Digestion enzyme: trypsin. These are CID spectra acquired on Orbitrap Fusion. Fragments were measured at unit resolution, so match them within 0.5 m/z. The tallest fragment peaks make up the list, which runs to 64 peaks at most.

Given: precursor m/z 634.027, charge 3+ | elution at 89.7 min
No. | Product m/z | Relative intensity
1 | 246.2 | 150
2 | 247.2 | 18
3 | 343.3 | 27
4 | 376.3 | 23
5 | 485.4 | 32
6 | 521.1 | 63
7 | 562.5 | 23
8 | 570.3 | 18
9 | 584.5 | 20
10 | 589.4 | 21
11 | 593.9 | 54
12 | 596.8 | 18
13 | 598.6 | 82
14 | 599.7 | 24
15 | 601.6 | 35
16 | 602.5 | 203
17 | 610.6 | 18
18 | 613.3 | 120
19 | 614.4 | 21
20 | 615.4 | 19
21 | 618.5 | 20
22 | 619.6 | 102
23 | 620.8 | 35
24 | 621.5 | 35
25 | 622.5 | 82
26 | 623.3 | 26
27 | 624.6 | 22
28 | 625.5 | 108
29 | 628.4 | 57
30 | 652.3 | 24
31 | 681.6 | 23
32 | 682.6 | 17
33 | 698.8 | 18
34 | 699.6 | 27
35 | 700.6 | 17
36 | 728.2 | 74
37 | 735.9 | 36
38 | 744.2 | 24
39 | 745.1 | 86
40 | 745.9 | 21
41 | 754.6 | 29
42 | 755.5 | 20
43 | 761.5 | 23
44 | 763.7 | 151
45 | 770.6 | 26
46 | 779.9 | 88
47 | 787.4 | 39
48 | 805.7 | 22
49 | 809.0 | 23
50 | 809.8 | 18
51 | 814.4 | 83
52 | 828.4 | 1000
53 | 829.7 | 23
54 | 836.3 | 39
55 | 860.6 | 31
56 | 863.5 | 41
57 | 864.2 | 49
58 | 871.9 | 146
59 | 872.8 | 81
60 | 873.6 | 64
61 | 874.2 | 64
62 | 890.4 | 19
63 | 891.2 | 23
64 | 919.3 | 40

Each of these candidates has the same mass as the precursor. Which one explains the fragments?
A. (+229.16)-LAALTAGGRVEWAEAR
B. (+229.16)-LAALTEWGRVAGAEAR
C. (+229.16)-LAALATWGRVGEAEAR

Choose A, (+229.16)-LAALTAGGRVEWAEAR. b and y ions with a match: 18 for A, 15 for B and 12 for C.

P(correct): 0.99
Marked peaks: 246.2 = y2, 343.3 = b1, 485.4 = b3, 598.6 = b4, 599.7 = b4 iso1, 761.5 = y6, 763.7 = b13++, 779.9 = y15++, 828.4 = b14++, 863.5 = b15++